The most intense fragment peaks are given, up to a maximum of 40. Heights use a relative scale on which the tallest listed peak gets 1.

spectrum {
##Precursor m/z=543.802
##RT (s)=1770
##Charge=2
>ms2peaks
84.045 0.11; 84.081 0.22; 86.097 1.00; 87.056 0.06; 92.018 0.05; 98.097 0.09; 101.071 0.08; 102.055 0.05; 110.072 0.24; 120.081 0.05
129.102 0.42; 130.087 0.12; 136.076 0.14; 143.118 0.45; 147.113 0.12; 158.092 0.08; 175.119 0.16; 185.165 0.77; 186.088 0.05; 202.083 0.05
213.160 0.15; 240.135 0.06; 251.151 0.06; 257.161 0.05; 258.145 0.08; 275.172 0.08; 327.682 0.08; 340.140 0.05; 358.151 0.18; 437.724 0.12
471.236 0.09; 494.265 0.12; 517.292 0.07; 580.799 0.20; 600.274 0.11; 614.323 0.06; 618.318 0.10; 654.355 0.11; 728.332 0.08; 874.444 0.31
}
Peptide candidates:
* VIGYHLEQK [99%]
Mods: none
Theoretical neutral mass: 1085.5869 Da
Bond coverage: 6 of 8
Neutral mass: 1085.589 Da
Order taken from the database: G3-Y4, L6-E7
Annotation: imm(L/I) (86.097); a2 (185.165); y1-H2O (129.102); y7 (874.444); imm(H) (110.072); imm(K-NH3) (84.081); internal GYH (358.151); b2 (213.160); imm(Y) (136.076); y8++ (494.265); y1 (147.113); y7++ (437.724); y1-NH3 (130.087); y5 (654.355); imm(E-H2O) (84.045); internal IGYH (471.236); y2-NH3 (258.145); y5++ (327.682); imm(Q) (101.071); y2 (275.172); y4 (517.292); internal HL (251.151); y2-H2O (257.161); imm(E) (102.055)

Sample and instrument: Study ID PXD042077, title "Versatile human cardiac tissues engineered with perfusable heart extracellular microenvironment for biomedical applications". This one is from Sus scrofa domesticus. Recorded for this sample: material: decellularized heart extracellular matrix hydrogel. Proteolysis: trypsin. MS2 spectra: HCD, acquired on Q Exactive HF.